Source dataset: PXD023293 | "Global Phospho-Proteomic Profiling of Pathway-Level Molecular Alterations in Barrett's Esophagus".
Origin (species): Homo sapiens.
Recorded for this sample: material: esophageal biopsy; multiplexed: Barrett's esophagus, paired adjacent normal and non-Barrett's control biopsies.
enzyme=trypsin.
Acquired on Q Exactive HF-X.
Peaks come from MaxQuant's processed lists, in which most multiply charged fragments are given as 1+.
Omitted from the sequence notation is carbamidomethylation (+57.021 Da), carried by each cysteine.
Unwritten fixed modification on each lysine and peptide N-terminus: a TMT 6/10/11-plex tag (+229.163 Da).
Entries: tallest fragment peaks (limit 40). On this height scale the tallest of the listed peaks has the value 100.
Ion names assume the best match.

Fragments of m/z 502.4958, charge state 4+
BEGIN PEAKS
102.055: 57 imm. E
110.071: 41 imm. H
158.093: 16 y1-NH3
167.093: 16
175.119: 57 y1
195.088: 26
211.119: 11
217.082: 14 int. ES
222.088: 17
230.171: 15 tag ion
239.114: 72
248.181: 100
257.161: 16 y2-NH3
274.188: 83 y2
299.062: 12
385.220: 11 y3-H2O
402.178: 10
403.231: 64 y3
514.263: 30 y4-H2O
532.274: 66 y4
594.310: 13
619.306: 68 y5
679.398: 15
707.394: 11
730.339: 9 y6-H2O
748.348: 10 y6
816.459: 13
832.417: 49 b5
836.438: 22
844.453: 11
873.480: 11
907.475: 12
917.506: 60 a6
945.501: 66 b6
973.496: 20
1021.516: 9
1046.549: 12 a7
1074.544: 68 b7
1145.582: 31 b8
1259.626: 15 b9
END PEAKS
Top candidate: THYSNIEANESEEVR, probability 0.99
Mods: only the fixed ones; Formula: C81[13C]4H132N23[15N]O32; Monoisotopic mass: 2005.9544 Da; Precursor mass error: -0.2 ppm; Backbone bonds with an ion: 10 of 14; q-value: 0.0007; From protein: Calpain small subunit 1 (CAPNS1, P04632); Location: 85-99; Organism: Homo sapiens